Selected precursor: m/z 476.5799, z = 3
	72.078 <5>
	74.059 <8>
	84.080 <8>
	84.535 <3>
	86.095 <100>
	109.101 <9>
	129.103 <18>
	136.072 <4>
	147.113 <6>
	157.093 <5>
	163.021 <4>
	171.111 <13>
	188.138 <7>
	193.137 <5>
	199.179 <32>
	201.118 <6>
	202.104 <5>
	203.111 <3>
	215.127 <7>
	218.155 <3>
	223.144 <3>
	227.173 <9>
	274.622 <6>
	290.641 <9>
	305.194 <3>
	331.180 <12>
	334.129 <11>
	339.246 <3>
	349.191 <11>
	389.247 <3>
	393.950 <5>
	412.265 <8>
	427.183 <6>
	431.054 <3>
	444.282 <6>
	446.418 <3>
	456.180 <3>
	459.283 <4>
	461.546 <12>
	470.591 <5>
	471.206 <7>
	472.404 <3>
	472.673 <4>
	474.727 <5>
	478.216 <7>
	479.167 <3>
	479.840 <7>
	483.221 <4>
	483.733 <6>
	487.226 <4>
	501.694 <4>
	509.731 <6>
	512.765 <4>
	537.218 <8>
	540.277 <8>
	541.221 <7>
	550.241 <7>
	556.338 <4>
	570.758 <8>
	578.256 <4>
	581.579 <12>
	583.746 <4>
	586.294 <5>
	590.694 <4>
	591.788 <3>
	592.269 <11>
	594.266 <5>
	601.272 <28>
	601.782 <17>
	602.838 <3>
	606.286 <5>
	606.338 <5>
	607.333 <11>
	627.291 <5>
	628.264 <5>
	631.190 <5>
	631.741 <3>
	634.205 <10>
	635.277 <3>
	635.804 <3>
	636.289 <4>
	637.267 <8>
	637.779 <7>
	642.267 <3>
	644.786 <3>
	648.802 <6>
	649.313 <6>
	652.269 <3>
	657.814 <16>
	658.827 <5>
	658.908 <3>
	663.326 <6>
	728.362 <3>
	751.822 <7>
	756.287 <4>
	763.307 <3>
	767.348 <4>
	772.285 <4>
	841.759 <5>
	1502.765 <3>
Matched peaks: 147.113 -> y1 +K | 74.059 -> y1(2+) | 349.191 -> y3 +MA | 606.338 -> y6 +GSI | 487.226 -> y9(2+) +TLD[Cation:K] | 601.272 -> y11(2+) +DI | 657.814 -> y12(2+) +L | 227.173 -> b2 +LL | 556.338 -> b5 +DIT | 129.103 -> y1-H2O | 331.180 -> y3-H2O | 478.216 -> y9-H2O(2+) | 592.269 -> y11-H2O(2+) | 649.313 -> y12-NH3(2+) | 199.179 -> a2 | 84.080 -> imm. K-NH3 | 86.095 -> imm. L/I
Proposed sequence: LLDITLDGSIMAK plus a potassium ion in place of a proton (+37.956 Da), site not determined [fairly confident]
Protein's organism: Haloferax mediterranei
Neutral mass: 1426.718 Da

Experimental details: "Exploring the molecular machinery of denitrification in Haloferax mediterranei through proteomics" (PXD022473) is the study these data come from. Species of origin: Haloferax mediterranei ATCC 33500. Experimental condition: strain: R-4 (ATCC 33500); material: membrane fraction (detergent micelles); genotype: wild type; treatment: anaerobic with 50 mM nitrate (denitrifying); time: 6 days anaerobic incubation; medium: 20% salt water with 0.5% yeast extract; extract: Triton X-100 solubilised membrane proteins; method: reversed-phase peptide LC, positive ESI QTOF, Auto MS/MS. The proteins were cleaved with trypsin. MS2 fragmentation method: CID.